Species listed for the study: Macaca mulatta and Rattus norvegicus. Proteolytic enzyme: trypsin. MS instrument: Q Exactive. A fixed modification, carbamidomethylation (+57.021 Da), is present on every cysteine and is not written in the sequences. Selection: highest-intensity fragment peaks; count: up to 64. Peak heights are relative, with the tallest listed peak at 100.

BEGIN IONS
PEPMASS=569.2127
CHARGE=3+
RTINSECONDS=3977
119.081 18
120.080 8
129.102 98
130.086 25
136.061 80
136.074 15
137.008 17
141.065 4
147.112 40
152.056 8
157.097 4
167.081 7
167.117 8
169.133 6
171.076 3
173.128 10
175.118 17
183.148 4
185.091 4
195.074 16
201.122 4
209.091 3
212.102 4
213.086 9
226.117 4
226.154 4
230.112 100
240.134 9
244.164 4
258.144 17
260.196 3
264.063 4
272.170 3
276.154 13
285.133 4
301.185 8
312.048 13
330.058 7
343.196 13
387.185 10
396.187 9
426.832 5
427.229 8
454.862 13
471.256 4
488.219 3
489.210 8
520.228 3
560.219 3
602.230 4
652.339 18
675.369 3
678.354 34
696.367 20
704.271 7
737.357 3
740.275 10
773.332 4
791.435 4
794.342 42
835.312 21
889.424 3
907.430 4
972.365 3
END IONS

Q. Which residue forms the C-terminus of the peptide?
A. K, that is, lysine.

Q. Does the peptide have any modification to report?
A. Yes. On the peptide: phosphorylation on S8.

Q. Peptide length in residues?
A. The peptide is 13 residues long.

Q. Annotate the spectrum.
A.
imm(F)	120.080
y1-H2O	129.102
y1-NH3	130.086
y1	147.112
y2-H2O	258.144
y2	276.154
y3-H2O	387.185
b4	489.210
y4	520.228
y9-H3PO4^2	560.219
b10-H3PO4^2	602.230
y6-H3PO4	704.271
y12-H3PO4^2	740.275
b6	773.332
y7-H3PO4	835.312
y8-H3PO4	972.365

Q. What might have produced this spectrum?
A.
- KMNDFHMS(+79.97)DDEEK - very strong

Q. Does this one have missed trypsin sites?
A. missed=1; after K1.

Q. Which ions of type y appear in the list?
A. y1, y2 and y4.